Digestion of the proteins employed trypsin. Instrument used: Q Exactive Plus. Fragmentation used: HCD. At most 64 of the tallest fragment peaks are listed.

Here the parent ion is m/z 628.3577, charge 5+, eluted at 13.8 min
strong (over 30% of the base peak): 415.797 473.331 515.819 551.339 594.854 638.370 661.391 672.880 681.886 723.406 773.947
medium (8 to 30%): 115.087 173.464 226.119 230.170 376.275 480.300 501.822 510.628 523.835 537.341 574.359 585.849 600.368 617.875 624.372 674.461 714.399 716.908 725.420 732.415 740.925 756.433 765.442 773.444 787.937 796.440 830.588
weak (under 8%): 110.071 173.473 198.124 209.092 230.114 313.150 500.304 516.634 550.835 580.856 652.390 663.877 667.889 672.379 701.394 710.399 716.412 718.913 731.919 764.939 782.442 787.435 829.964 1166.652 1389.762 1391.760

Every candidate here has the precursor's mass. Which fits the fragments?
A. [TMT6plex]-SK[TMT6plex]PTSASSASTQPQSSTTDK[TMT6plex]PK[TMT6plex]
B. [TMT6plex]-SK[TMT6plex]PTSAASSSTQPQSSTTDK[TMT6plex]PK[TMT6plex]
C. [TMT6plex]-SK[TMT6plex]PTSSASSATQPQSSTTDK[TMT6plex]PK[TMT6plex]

Candidate B. Series b and y, matched ions: 17 for A, 19 for B and 15 for C.

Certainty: 0.99
Marked peaks: 198.124 is int QP-CO, 226.119 is int QP, 230.114 is int TQ, 230.170 is tag ion, 313.150 is int PQS, 376.275 is y1, 415.797 is y3++, 473.331 is y2, 480.300 is b5++, 515.819 is b6++, 523.835 is y5++, 551.339 is b7++, 574.359 is y6++, 585.849 is b8-H2O++, 594.854 is b8++, 617.875 is y7++, 638.370 is b9++, 652.390 is y8-H2O++, 661.391 is y8++, 672.880 is b10-H2O++, 674.461 is b2, 681.886 is b10++, 716.412 is y9-H2O++, 716.908 is y9-NH3++, 723.406 is b11-H2O++, 725.420 is y9++, 732.415 is b11++, 764.939 is y10-H2O++, 773.947 is y10++, 787.435 is b12-H2O++, 787.937 is b12-H2O++ 13C, 796.440 is b12++, 830.588 is y3